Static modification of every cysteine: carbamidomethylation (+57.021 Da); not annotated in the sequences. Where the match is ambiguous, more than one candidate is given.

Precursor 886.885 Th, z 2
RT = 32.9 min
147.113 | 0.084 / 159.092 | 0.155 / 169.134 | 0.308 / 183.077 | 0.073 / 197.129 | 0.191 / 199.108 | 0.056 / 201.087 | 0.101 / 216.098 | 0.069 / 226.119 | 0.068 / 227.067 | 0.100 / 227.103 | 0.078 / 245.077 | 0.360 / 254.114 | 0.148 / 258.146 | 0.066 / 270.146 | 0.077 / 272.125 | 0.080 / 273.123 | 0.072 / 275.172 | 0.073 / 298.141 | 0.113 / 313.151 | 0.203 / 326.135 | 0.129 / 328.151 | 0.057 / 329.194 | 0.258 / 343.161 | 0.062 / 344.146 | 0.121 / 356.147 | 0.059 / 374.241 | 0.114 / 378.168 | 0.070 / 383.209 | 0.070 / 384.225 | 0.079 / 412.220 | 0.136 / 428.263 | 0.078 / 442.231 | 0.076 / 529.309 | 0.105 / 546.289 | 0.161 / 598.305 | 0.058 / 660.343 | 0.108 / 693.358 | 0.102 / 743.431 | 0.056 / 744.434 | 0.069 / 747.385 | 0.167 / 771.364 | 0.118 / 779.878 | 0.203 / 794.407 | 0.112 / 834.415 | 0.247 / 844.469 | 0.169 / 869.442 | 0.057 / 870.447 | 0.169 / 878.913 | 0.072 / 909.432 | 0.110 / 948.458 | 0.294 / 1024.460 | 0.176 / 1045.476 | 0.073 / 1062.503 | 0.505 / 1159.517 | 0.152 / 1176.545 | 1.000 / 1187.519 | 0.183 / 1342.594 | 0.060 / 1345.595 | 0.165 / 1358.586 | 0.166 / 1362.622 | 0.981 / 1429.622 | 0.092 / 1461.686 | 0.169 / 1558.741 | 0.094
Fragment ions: y1 (147.113), b2-H2O (227.067), b2 (245.077), y2-NH3 (258.146), int. GDV (272.125), y2 (275.172), b3-H2O (326.135), int. DVQ (343.161), b3 (344.146), y3 (374.241), y5 (546.289), y6 (693.358), y7 (794.407), y8 (909.432), y9 (1024.460), y10 (1187.519), y12 (1358.586), y13 (1429.622)
Peptide: EDVAGNYDDTFGDVQK (firm, 99%)
Mods: none | Matched intensity: 23% | Cleavages seen: 12 of 15 | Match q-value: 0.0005 | Peptide ends: one end was not made by the enzyme | Residues whose order the peaks leave open: E1-D2, G5-N6, G12-D13

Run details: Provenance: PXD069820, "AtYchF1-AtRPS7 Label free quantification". The sample originates from Arabidopsis thaliana. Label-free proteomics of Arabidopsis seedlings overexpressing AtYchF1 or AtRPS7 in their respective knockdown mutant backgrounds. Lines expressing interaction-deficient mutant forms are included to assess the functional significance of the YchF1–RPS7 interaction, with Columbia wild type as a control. Recorded for this sample: material: whole seedlings; time: 11 days old. The sample was digested using trypsin. For these measurements the instrument was Orbitrap Fusion Lumos and fragmentation was done by HCD.